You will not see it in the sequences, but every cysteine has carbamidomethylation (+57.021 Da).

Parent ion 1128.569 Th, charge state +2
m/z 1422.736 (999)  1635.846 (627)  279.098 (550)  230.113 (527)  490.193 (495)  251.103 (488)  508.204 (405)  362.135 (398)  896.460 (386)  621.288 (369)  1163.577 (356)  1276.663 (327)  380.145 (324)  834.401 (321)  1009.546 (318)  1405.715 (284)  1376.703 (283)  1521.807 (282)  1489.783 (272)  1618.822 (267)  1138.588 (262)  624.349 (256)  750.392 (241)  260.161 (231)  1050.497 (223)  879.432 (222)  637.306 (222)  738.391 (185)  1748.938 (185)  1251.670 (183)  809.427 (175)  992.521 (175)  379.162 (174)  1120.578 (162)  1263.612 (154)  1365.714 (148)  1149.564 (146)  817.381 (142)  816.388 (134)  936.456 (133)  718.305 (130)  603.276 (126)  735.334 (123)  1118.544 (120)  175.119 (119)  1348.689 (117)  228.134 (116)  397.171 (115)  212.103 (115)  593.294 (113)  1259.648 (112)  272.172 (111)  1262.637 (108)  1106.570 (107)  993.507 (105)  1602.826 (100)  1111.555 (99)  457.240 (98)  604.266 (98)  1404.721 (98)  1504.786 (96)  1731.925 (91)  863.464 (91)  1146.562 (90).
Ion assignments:
260.16 y2
624.35 y5
738.39 y6
809.43 y7
896.46 y8
1009.55 y9
1138.59 y10
1251.67 y11
1365.71 y12
1422.74 y13
1521.81 y14
1635.85 y15
1748.94 y16
279.10 b2
380.15 b3
508.20 b4
621.29 b5
735.33 b6
834.40 b7
1118.54 b10
879.43 y8-NH3
992.52 y9-NH3
1120.58 y10-H2O
1348.69 y12-NH3
1404.72 y13-H2O
1405.72 y13-NH3
1504.79 y14-NH3
1618.82 y15-NH3
362.14 b3-H2O
490.19 b4-H2O
603.28 b5-H2O
604.27 b5-NH3
718.31 b6-NH3
816.39 b7-H2O
817.38 b7-NH3
251.10 a2
593.29 a5
212.10 int. TQ-H2O
228.13 int. IN
230.11 int. TQ
457.24 int. TQIN
Sequence: DYTQINVGNLELSANHNILQ 99%
Modified residues: none
Formula: C97H154N28O34
Monoisotopic mass: 2255.1182 Da
Explained intensity: 74%
Backbone bonds with an ion: 15 of 19
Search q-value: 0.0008
Organism: Homo sapiens
Measured neutral mass: 2255.123 Da
Peptide ends: one end was not made by the enzyme
Residues whose order the peaks leave open: D1-Y2, H16-I18, L19-Q20

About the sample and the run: Taxon: Homo sapiens. Peptides were produced with trypsin as the protease. For these measurements the instrument was Q Exactive HF and fragmentation was done by HCD.